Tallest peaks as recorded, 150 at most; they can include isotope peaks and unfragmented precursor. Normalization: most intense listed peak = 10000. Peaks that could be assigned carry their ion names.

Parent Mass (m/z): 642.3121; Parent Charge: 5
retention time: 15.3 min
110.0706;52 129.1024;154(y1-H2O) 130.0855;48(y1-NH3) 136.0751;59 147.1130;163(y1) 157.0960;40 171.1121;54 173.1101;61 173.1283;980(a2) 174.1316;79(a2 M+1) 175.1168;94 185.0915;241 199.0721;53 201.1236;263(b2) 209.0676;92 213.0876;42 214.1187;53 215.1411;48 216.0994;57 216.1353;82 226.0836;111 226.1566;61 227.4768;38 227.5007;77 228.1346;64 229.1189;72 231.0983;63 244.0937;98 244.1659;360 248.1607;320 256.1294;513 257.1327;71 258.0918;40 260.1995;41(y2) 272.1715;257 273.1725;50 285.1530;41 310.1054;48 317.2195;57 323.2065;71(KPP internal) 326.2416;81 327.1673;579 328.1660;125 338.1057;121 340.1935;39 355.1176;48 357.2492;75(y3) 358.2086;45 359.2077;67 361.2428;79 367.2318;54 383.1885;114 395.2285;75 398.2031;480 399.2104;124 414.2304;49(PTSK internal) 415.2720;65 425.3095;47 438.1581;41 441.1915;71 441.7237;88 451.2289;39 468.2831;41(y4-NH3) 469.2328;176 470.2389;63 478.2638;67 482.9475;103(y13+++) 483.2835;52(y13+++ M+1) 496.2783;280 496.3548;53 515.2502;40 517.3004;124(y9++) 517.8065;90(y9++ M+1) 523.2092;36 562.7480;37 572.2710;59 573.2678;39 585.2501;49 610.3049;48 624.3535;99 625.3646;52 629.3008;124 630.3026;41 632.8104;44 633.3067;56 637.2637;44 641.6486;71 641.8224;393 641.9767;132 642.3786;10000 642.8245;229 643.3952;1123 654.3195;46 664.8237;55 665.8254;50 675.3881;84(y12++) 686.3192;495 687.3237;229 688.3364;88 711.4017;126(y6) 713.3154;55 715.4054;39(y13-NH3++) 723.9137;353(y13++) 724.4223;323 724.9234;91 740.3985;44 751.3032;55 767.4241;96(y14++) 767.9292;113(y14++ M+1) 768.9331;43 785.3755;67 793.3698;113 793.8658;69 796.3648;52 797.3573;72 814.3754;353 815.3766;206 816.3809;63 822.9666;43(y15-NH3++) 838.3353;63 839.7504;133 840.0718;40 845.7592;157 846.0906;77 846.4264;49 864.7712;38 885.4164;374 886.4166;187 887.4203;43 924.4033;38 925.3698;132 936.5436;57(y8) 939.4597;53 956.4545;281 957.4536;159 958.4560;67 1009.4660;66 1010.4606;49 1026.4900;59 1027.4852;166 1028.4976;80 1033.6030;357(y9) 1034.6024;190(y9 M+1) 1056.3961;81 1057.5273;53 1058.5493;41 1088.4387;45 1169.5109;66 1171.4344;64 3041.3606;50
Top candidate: SLENETPNKEEDC(+57.02)QSPTSKPPKPEQPLK
Confidence: probable, 85%
Runners-up: SLENETPNKEEDC(+57.02)QSPTSKPPKPEQLPK, outside chance, 5%
The peaks leave doubt about the order of one residue pair.
Monoisotopic mass: 3206.5401 Da | Share of listed intensity explained: 13% | Backbone bonds with an ion: 10 of 27 | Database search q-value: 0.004 | Taxon: Bos taurus | Measured neutral mass: 3206.524 Da | Residues the ladder does not order: S1-L2, E3-Q14, T17-K19, P21-K22, P23-Q25

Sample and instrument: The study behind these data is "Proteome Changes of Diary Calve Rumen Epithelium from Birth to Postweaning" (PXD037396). Sample origin: Bos taurus. Proteins were cut into peptides with trypsin. Instrument used: Q Exactive HF. Fragmentation used: HCD.